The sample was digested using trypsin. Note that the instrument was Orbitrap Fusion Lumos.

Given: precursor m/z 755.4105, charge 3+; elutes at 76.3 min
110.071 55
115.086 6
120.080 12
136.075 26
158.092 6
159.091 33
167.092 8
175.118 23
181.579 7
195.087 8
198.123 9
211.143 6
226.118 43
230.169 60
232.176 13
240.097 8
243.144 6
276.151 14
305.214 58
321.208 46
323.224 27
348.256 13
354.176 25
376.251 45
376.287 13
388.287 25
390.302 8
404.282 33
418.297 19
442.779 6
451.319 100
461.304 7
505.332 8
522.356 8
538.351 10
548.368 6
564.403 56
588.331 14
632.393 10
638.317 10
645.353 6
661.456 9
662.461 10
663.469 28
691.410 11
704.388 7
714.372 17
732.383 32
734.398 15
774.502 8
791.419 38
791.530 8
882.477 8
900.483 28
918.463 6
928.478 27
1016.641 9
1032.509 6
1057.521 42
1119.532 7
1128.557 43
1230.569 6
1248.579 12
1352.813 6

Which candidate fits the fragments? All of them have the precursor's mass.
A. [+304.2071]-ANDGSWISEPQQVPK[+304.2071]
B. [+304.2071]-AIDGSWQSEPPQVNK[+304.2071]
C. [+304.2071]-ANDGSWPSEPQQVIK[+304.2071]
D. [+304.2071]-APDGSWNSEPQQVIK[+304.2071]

D, [+304.2071]-APDGSWNSEPQQVIK[+304.2071]. The counts of b and y ions that match are 3 for A, 2 for B, 9 for C and 13 for D.

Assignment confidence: very high
Explained peaks:
Imm-W 159.091
cleaved tag 305.214
a1 348.256
PQQ internal 354.176
b1 376.251
y1 451.319
y2 564.403
b3 588.331
b4 645.353
y3 663.469
a5 704.388
b5-H2O 714.372
b5 732.383
y4-NH3 774.502
y4 791.530
b6 918.463
y6 1016.641
b7 1032.509
b8 1119.532
b9-H2O 1230.569
b9 1248.579